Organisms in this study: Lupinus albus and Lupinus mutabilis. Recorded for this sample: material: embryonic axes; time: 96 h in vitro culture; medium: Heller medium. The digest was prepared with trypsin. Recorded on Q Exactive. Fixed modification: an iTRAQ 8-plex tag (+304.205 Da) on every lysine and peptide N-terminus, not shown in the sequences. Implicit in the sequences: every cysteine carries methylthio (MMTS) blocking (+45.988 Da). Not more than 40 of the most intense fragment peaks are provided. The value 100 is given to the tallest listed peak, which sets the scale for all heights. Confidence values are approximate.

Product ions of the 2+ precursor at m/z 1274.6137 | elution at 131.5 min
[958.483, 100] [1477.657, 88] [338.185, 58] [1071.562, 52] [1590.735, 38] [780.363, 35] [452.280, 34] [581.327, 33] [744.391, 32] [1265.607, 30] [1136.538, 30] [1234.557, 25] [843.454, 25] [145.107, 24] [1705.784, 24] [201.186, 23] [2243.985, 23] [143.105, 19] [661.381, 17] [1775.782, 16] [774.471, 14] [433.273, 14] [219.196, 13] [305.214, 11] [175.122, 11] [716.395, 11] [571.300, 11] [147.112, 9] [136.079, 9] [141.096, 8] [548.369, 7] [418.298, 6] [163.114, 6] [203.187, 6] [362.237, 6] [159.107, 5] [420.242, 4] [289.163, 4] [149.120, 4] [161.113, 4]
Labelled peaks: y1 175.122, y2 338.185, y6 780.363, y9 1136.538, y12 1477.657, y13 1590.735, y14 1705.784, b1 452.280, b2 581.327, b3 744.391, b4 843.454, b5 958.483, b6 1071.562, y10-NH3 1234.557, a3 716.395, precursor-H2O 2+ 1265.607, imm. Y 136.079, tag ion 305.214
Interpretation: FEYVDIPEDLQDQAQDYR
Probability: 0.99
Precursor mass error: +2.2 ppm | Matched intensity: 73% | Bond coverage: 10 of 17 | Precursor neutral mass: 2547.213 Da